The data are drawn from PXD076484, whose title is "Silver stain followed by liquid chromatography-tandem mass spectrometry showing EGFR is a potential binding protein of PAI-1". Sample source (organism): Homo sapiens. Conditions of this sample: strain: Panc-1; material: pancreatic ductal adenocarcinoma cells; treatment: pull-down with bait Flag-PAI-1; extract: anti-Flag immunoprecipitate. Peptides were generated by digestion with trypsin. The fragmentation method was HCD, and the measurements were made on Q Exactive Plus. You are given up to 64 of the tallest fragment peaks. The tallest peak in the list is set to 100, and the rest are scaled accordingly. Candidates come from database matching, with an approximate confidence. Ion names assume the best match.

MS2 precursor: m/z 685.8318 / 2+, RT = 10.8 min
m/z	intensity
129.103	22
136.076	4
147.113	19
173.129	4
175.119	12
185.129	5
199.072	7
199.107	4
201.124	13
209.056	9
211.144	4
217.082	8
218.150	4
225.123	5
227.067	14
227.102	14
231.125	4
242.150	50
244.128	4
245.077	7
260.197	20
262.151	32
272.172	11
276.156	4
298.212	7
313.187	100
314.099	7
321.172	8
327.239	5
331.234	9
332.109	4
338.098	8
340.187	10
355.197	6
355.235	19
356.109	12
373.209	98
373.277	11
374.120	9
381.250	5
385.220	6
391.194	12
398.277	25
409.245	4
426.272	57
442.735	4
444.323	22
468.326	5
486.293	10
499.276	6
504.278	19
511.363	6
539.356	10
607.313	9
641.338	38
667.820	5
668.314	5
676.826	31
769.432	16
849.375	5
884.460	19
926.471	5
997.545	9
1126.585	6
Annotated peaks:
175.119,y1
217.082,a2
227.067,b2-18
245.077,b2
262.151,y2
321.172,y5^2
356.109,b3-18
374.120,b3
385.220,y6^2
391.194,y3
442.735,y7^2
499.276,y8^2
504.278,y4
607.313,y10^2
641.338,y5
676.826,precursor-18^2
769.432,y6
849.375,b7-18
884.460,y7
997.545,y8
1126.585,y9
Hits:
* [Acetyl]-DSELDKHLESR (confidence 85%)
* other (confidence 15%)
Calculated mass: 1369.6474 Da | Organism: Homo sapiens | Neutral mass: 1369.649 Da